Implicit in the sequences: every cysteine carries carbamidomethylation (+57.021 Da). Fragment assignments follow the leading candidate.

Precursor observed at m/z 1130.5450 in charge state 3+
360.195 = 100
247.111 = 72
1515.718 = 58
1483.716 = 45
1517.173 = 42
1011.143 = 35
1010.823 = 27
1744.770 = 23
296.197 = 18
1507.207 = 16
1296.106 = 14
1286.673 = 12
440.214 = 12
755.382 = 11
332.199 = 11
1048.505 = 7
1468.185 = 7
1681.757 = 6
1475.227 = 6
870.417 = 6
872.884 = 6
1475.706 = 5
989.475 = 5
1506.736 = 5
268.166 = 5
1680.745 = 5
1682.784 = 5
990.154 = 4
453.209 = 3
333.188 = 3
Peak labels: {"247.111": "b2", "268.166": "internal-IPG", "296.197": "b3-CH4SO", "332.199": "a3", "333.188": "y3", "360.195": "b3", "440.214": "internal-PGGID", "755.382": "y6", "870.417": "y7", "872.884": "y16++", "1048.505": "y19-H2O++", "1296.106": "y23++", "1483.716": "y28-CH4SO++", "1507.207": "y28-NH3++", "1515.718": "y28++", "1744.770": "y16"}
Candidate sequences:
- M(ox)VIPGGIDVNTYLQKPSQGM(ox)TAADDFFQGTR [possible]
Measured neutral mass: 3388.613 Da

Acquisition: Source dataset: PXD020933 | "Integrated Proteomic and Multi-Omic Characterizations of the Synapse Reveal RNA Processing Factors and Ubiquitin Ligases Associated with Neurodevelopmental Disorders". Organisms in this study: Homo sapiens and Mus musculus. Experimental condition: material: fetal cortex; time: third trimester; extract: postsynaptic density fraction. The protein sample was treated with trypsin for digestion. Instrument: Q Exactive; fragmentation: HCD.